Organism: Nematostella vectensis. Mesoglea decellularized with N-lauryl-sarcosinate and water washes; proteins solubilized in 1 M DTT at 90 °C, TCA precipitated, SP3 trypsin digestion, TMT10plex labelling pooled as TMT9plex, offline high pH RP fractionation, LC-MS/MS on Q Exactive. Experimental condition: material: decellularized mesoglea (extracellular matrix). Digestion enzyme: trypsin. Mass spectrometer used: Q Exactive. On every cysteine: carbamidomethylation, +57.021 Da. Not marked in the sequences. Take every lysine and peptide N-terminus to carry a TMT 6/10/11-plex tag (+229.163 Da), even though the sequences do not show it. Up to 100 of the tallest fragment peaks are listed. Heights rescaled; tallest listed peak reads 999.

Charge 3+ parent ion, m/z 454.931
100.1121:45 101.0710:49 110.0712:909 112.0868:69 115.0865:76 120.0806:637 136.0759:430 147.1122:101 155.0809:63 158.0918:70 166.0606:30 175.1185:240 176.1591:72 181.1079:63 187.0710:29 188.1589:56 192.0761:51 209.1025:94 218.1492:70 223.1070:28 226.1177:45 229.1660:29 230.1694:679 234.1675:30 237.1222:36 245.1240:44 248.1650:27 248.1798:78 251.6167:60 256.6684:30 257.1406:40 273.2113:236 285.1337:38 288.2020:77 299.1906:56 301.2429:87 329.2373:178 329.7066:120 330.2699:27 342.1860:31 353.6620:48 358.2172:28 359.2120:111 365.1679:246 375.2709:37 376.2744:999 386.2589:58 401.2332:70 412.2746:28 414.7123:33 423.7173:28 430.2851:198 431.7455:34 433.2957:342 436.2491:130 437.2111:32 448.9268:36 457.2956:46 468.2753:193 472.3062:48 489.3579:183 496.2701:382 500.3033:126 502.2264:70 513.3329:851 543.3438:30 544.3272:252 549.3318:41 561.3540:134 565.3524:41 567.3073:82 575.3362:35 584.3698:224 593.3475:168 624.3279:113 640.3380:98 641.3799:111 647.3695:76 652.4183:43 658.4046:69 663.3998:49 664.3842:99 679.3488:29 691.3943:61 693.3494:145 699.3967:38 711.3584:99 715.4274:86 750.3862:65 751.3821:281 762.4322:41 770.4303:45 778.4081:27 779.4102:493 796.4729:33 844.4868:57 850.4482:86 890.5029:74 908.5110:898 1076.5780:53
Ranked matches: {"VTYADAHK": "very high, 99%"}
Formula: C56[13C]8H101N13[15N]2O17
Theoretical neutral mass: 1361.7709 Da
Matched intensity: 41%
Backbone bonds with an ion: 7 of 7
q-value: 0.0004
Protein match: RRM domain-containing protein (NEMVEDRAFT_v1g26678, A7SAJ5)
Protein positions: 133-140
Species: Nematostella vectensis
Residues whose order the peaks leave open: none
Annotated peaks:
376.2744 y1
110.0712 imm H
513.3329 y2
230.1694 tag ion
779.4102 b5
136.0759 imm Y
584.3698 y3
430.2851 b2
329.2373 b1
593.3475 b3
664.3842 b4
301.2429 a1
850.4482 b6
770.4303 y5
565.3524 a3
699.3967 y4
448.9268 prec-H2O^3+
575.3362 b3-H2O
412.2746 b2-H2O